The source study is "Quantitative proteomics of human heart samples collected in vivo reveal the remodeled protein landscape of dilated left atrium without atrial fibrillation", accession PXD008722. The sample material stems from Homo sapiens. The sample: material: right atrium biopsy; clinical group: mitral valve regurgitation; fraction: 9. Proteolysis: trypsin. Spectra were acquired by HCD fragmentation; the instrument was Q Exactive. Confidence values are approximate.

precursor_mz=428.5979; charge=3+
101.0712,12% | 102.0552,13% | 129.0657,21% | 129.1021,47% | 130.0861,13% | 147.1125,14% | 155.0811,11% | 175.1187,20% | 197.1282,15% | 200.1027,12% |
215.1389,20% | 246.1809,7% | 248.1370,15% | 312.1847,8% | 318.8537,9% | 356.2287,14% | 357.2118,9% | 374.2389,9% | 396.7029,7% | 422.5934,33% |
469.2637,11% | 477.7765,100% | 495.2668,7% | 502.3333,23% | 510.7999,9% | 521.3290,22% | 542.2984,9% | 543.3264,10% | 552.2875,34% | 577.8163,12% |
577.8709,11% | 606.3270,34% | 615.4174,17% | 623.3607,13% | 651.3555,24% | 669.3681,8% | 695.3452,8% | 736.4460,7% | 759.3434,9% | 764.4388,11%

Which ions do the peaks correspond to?
- immonium Q, 101.0712
- a(1), 102.0552
- y(1)-H2O, 129.1021
- y(1)-NH3, 130.0861
- y(1), 147.1125
- a(2), 215.1389
- y(2), 246.1809
- b(4)-H2O 2+, 248.1370
- y(3)-H2O, 356.2287
- y(3)-NH3, 357.2118
- y(3), 374.2389
- prec-H2O 3+, 422.5934
- b(4)-H2O, 495.2668
- y(4), 502.3333
- b(9)-H2O 2+, 510.7999
- y(9) 2+, 521.3290
- b(5)-H2O, 552.2875
- y(10) 2+, 577.8709
- y(5), 615.4174
- b(6)-H2O, 651.3555
- b(6), 669.3681
- b(7)-H2O, 764.4388

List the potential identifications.
ELNRGVIKQVK (very strong)

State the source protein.
Heterochromatin protein 1-binding protein 3 (HP1BP3, Q5SSJ5), residues 210 to 220.

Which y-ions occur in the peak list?
y1, y2, y3, y4, y5, y9 and y10.

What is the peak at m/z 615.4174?
The ion at m/z 615.4174 is y(5), corresponding to the last 5 residues (IKQVK), charge 1+.